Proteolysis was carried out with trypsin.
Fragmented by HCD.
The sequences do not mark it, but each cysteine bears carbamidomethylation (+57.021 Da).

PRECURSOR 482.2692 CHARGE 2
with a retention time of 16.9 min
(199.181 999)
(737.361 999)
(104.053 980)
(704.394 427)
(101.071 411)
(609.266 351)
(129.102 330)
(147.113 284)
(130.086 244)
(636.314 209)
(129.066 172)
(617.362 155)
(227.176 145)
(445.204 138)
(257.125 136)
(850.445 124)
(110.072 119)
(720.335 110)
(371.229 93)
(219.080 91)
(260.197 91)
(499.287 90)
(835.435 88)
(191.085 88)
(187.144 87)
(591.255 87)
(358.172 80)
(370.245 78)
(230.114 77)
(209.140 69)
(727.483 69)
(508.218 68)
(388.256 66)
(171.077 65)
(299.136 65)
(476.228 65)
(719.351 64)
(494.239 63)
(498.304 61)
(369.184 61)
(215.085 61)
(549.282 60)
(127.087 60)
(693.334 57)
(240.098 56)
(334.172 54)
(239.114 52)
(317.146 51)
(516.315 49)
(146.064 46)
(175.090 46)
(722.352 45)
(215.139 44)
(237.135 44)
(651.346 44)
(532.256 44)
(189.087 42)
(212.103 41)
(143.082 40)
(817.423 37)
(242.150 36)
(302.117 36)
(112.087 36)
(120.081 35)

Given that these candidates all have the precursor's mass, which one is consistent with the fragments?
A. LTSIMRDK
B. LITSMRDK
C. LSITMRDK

Answer: B
Matched ions (b and y): 5 for A, 8 for B and 4 for C.

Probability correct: 99%
Fragment annotation:
mz,ion
104.053,immonium M
112.087,immonium R-NH3
129.102,y1-H2O
130.086,y1-NH3
147.113,y1
171.077,internal TS-H2O
187.144,internal IT-CO
189.087,internal TS
191.085,internal SM-CO
199.181,a2
215.139,internal IT
219.080,internal SM
227.176,b2
369.184,y6 2+
476.228,internal TSMR
532.256,y4-NH3
549.282,y4
636.314,y5
719.351,y6-H2O
720.335,y6-NH3
737.361,y6
817.423,b7
850.445,y7
Looks chimeric with: GAMSTQQIK, 2+, precursor 482.25. Ions: b2 129.066, y2 260.197, y3 388.256, y4 516.315, y5 617.362, y6 704.394, y7 835.435